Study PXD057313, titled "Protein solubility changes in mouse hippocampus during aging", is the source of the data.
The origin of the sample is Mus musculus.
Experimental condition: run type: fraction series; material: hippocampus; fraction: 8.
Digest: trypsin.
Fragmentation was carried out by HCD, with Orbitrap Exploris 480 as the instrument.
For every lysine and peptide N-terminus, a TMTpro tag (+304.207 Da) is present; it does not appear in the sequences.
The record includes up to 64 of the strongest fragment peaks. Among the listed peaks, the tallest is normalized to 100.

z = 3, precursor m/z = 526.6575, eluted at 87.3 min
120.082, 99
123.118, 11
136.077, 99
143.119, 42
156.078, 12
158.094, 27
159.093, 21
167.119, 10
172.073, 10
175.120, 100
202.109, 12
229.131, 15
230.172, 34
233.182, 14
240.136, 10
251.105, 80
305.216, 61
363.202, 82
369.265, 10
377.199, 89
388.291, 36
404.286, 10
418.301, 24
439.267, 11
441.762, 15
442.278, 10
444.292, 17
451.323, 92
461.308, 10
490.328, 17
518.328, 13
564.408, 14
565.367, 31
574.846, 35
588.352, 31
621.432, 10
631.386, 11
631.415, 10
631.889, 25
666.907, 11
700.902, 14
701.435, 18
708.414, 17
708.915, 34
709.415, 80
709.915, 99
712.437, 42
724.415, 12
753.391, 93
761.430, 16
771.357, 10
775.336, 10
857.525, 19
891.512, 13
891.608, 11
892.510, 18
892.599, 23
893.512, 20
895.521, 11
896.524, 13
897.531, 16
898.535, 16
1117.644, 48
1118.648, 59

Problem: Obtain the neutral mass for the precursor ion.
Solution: It comes to 1576.951 Da, via (m/z − 1.00728) × 3.

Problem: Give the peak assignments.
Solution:
immonium Y: 136.077
y1-NH3: 158.094
y1: 175.120
y2-NH3: 229.131
cleaved tag: 305.216
b5++: 439.267
b8++: 574.846
y6: 588.352
b9++: 631.386
b10++: 666.907
y7: 701.435
b4-NH3: 761.430
y9: 857.525
y11: 1117.644
y11 iso1: 1118.648

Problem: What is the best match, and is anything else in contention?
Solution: RPYGVITGLAAR
Confidence: 99%